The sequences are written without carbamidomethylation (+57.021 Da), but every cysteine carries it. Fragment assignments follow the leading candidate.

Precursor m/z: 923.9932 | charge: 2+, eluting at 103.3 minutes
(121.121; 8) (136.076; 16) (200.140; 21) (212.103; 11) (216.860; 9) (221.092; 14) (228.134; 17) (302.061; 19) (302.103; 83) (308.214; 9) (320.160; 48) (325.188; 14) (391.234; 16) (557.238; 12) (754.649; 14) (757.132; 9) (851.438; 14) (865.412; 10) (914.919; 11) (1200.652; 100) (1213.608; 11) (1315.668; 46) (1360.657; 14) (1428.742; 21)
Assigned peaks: 1200.652 = y12, 1315.668 = y13 +D, 1428.742 = y14 +L, 221.092 = b2 +YG, 320.160 = b3 +V, 228.134 = int LGG, 136.076 = immonium Y
Best match: YGVVLDPETEVAILGGSK (prob. 90%)
Mods: none; Molecular formula: C83H135N19O28; Calculated mass: 1845.9724 Da; Precursor mass error: -0.3 ppm; Explained intensity: 48%; Bonds covered: 5 of 17; Source protein: Aspartate aminotransferase (BSQ49_01850, A0A3S6QM90); Position in protein: 87-104; Measured neutral mass: 1845.972 Da; Order not shown by the fragments: Y1-G2, P7-K18

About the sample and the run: Label-free proteomics of water kefir lactic acid bacteria (Lactobacillus nagelii and Lactobacillus hordei) grown alone or in co-culture with Saccharomyces cerevisiae, to predict metabolic exchange between bacteria and yeast. Cultures were grown in water kefir medium for 10 h in triplicate; this dataset holds a single-culture L. hordei run. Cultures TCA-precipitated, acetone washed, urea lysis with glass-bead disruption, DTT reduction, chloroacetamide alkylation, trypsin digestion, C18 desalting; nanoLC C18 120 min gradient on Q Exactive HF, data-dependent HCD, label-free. Recorded for this sample: organism: Liquorilactobacillus hordei; strain: TMW 1.1822; material: whole culture cells; treatment: none (single culture); time: 10 hour; medium: water kefir medium. Digestion was done with trypsin. MS/MS on Q Exactive HF, fragmentation by HCD.